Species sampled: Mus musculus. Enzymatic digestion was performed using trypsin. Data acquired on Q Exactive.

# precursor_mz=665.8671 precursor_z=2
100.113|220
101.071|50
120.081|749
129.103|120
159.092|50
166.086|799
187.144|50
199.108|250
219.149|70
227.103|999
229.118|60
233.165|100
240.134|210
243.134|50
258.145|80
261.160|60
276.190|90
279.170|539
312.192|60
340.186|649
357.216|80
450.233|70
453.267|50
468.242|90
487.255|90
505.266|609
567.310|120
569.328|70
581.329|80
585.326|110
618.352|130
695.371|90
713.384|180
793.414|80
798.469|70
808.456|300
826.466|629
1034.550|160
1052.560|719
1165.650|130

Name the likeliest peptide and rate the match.
1. EKVEVQLPELF - near certain, 99%

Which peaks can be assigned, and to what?
227.10 is PE internal | 166.09 is y(1) | 120.08 is F immonium | 1052.56 is b(9) | 340.19 is b(3)-NH3 | 826.47 is b(7) | 505.27 is y(4) | 279.17 is y(2) | 808.46 is b(7)-H2O | 199.11 is PE-CO internal | 240.13 is b(2)-H2O | 713.38 is b(6) | 1034.55 is b(9)-H2O | 618.35 is y(5) | 1165.65 is b(10) | 567.31 is b(5)-H2O | 585.33 is b(5) | 468.24 is b(4)-H2O | 487.26 is y(4)-H2O | 695.37 is b(6)-H2O | 258.15 is b(2) | 357.22 is b(3) | 798.47 is a(7) | 229.12 is VE internal | 261.16 is y(2)-H2O | 101.07 is Q immonium | 243.13 is EL internal

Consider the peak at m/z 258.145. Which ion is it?
Assignment for m/z 258.145: b(2), i.e. the first 2 residues (EK), charge 1+.

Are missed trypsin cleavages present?
1 left uncut: after K2.

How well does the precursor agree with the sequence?
The theoretical m/z is 665.8663, which gives an error of +1.2 ppm.

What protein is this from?
Voltage-gated potassium channel subunit beta-2 (Kcnab2, P62482), residues 223 to 233.